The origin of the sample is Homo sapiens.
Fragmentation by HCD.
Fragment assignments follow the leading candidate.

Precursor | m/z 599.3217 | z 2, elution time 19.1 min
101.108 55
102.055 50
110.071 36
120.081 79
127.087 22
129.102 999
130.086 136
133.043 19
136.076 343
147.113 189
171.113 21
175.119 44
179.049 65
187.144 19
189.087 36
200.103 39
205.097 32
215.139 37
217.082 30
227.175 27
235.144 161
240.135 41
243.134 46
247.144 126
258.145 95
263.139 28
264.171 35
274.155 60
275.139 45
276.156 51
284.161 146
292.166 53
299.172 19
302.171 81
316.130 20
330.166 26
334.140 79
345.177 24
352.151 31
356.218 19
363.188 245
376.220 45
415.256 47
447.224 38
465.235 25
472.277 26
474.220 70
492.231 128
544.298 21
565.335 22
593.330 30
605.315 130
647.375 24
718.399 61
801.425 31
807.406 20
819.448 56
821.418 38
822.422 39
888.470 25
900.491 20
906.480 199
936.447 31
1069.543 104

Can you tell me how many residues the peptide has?
The peptide has 10 residues.

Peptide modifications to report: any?
No modification to report.

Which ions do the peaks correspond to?
147.113 -> y1, 276.156 -> y2, 363.188 -> y3, 492.231 -> y4, 605.315 -> y5, 718.399 -> y6, 819.448 -> y7, 906.480 -> y8, 1069.543 -> y9, 292.166 -> b2, 593.330 -> b5, 129.102 -> y1-H2O, 130.086 -> y1-NH3, 258.145 -> y2-H2O, 345.177 -> y3-H2O, 474.220 -> y4-H2O, 888.470 -> y8-H2O, 274.155 -> b2-H2O, 275.139 -> b2-NH3, 101.108 -> a1, 264.171 -> a2, 565.335 -> a5, 187.144 -> int. TL-CO, 189.087 -> int. ST, 215.139 -> int. TL, 217.082 -> int. ES, 227.175 -> int. LL, 243.134 -> int. LE, 284.161 -> int. STL-H2O, 302.171 -> int. STL, 330.166 -> int. LES, 334.140 -> int. YST-H2O, 352.151 -> int. YST, 356.218 -> int. LLE, 415.256 -> int. STLL, 465.235 -> int. YSTL, 102.055 -> Imm-E, 136.076 -> Imm-Y

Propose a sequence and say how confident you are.
KYSTLLESEK [very strong]

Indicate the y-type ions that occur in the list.
y1, y2, y3, y4, y5, y6, y7, y8 and y9.

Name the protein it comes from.
Adenosine deaminase 2 (ADA2, Q9NZK5), residues 481 to 490.

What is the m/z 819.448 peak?
That's y7 at m/z 819.448, in other words the last 7 residues (TLLESEK), charge 1+.

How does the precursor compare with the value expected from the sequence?
Error in ppm: 0.0 (calculated m/z 599.3217).